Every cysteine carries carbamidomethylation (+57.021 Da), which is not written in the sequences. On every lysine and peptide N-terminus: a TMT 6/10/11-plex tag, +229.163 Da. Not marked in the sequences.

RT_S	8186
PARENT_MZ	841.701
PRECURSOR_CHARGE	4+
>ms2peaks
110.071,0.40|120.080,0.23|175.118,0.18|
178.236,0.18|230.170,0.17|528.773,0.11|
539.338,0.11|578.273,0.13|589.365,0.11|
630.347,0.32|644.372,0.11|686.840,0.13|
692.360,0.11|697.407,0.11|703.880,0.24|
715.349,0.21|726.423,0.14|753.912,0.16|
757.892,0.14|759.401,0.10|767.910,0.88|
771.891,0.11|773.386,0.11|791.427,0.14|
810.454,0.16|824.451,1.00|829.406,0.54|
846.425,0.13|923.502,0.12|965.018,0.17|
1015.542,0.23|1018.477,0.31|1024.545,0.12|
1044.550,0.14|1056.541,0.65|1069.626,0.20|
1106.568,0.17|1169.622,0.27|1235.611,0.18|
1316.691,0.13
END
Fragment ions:
175.118	y1
589.365	y5
726.423	y6
1056.541	y10
528.773	y10++
1169.622	y11
1316.691	y12
773.386	b5
630.347	b7++
703.880	b8++
767.910	b9++
824.451	b10++
923.502	b12++
1024.545	b14++
759.401	b9-NH3++
965.018	b13-H2O++
1015.542	b14-H2O++
110.071	imm H
120.080	imm F
230.170	intact tag
Peptide: EADLDKEFQLPTTTFIGGSEHTLSLR
Match confidence: highly likely
PTMs: only the fixed ones
Elemental formula: C144[13C]8H241N35[15N]2O48
Explained intensity: 62%
Observed mass: 3362.775 Da
Order not shown by the fragments: E1-D5, K6-E7, P11-T12, G17-E20, T22-L25

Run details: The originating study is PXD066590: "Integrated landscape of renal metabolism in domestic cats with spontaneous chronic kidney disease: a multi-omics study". Source organism: Felis catus. Recorded for this sample: material: kidney medulla. The protein sample was treated with trypsin for digestion. Which instrument? Orbitrap Fusion Lumos.